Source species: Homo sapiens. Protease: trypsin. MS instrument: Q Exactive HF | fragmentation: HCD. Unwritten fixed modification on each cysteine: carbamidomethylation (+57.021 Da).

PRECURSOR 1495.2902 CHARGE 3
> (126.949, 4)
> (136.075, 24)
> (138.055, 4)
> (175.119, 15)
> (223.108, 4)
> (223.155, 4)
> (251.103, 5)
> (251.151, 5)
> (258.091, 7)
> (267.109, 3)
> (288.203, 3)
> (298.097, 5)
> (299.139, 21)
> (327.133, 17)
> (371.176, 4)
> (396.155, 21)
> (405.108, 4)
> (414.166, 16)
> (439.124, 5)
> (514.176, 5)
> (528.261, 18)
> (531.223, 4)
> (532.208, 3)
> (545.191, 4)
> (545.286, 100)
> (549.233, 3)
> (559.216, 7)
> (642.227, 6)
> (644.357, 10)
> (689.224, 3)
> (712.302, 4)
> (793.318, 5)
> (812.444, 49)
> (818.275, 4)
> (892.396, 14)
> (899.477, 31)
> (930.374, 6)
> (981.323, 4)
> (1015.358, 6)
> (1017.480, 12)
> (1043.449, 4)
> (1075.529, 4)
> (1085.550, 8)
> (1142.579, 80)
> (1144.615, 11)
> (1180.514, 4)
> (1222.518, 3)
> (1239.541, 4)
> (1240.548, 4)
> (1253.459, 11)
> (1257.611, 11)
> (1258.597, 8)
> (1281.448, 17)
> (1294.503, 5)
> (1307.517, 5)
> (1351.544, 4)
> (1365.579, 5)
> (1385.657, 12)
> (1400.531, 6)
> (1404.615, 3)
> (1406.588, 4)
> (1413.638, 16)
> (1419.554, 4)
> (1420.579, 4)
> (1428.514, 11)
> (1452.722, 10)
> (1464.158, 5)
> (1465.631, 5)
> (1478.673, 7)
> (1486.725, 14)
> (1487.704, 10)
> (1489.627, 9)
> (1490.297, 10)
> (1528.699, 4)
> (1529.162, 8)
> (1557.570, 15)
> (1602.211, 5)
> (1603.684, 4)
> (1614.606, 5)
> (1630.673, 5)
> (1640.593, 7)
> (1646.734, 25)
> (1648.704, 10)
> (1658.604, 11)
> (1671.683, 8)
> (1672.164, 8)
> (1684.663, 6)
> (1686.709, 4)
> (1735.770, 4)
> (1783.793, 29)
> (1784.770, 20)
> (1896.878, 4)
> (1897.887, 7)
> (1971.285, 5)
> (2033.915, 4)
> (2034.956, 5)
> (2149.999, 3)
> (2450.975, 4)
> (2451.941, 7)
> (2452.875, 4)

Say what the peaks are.
175.119 -> y1, 288.203 -> y2, 545.286 -> y4, 644.357 -> y5, 812.444 -> y7, 899.477 -> y8, 1085.550 -> y9, 1142.579 -> y10, 1257.611 -> y11, 1385.657 -> y12, 1486.725 -> y13, 1646.734 -> y14, 1783.793 -> y15, 892.396 -> y15^2, 1896.878 -> y16, 2033.915 -> y17, 1017.480 -> y17^2, 1413.638 -> y24^2, 1464.158 -> y25^2, 1528.699 -> y26^2, 1602.211 -> y27^2, 327.133 -> b2, 414.166 -> b3, 1015.358 -> b7, 1281.448 -> b9, 1428.514 -> b10, 1557.570 -> b11, 1658.604 -> b12, 1294.503 -> b20^2, 1419.554 -> b22^2, 528.261 -> y4-NH3, 1240.548 -> y20-H2O^2, 1404.615 -> y24-H2O^2, 396.155 -> b3-H2O, 559.216 -> b4-H2O, 1640.593 -> b12-H2O, 299.139 -> a2, 1253.459 -> a9, 1400.531 -> a10, 1489.627 -> parent-NH3^3, 223.108 -> YS-CO internal, 223.155 -> HI-CO internal, 251.103 -> YS internal, 251.151 -> HI internal, 258.091 -> PC internal, 267.109 -> EH internal, 298.097 -> HC internal, 371.176 -> PCL internal, 405.108 -> CDE internal, 136.075 -> Y immonium, 1897.887 -> y16 iso1

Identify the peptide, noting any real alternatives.
* YYSYYCDEHFETPSGSYWDHIHCTQDGWSPAVPCLR, secure

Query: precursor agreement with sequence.
That is an error of +0.4 ppm, since the calculated m/z is 1495.2896.

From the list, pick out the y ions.
y1, y2, y4, y5, y7, y8, y9, y10, y11, y12, y13, y14, y15, y16, y17, y24, y25, y26 and y27.

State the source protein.
Complement factor H (CFH, P08603), residues 352 to 387.

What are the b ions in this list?
b2, b3, b7, b9, b10, b11, b12, b20 and b22.